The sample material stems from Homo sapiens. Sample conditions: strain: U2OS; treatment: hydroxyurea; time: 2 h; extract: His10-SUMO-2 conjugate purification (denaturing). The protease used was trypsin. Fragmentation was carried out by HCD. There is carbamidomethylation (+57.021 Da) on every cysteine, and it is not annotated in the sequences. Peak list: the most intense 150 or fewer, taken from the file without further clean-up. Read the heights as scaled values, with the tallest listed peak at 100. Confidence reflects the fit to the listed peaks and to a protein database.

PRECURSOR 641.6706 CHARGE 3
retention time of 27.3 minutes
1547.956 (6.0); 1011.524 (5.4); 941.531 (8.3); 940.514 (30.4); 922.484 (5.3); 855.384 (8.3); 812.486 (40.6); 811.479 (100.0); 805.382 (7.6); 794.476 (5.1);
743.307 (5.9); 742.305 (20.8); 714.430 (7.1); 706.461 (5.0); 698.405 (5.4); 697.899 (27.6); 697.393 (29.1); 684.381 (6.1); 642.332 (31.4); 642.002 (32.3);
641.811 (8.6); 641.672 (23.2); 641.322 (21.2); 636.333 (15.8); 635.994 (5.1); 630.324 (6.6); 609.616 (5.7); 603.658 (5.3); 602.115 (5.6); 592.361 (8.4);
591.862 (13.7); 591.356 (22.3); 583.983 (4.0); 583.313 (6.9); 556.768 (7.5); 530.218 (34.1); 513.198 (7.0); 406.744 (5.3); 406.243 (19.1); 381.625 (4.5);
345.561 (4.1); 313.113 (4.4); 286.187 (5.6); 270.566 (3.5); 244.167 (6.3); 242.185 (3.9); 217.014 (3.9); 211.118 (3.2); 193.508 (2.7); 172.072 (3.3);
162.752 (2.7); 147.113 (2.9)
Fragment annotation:
147.113,y1 +K
244.167,y2 +P
714.430,y6
811.479,y7 +P
406.243,y7++
940.514,y8 +E
591.356,y10++ +LK
697.393,y12++ +PD
603.658,y16+++
172.072,b2 +NG
530.218,b5 +DKD
742.305,b7 +PD
855.384,b8 +L
556.768,b10++ +KE
513.198,b5-NH3
635.994,precursor-NH3+++
641.672,precursor+++
583.313,internal-PDLKE
406.744,y7++ 13C
591.862,y10++ 13C
592.361,y10++ 13C2
642.002,precursor+++ 13C
642.332,precursor+++ 13C2
697.899,y12++ 13C
698.405,y12++ 13C2
743.307,b7 13C
812.486,y7 13C
Hits:
1. NGDKDPDLKEPSNRLPK | very strong, 99%
Theoretical neutral mass: 1921.9858 Da
Mass error: +2.2 ppm
Bonds covered: 10 of 16
Measured neutral mass: 1921.990 Da
Order not shown by the fragments: D3-D5, P6-D7, S12-L15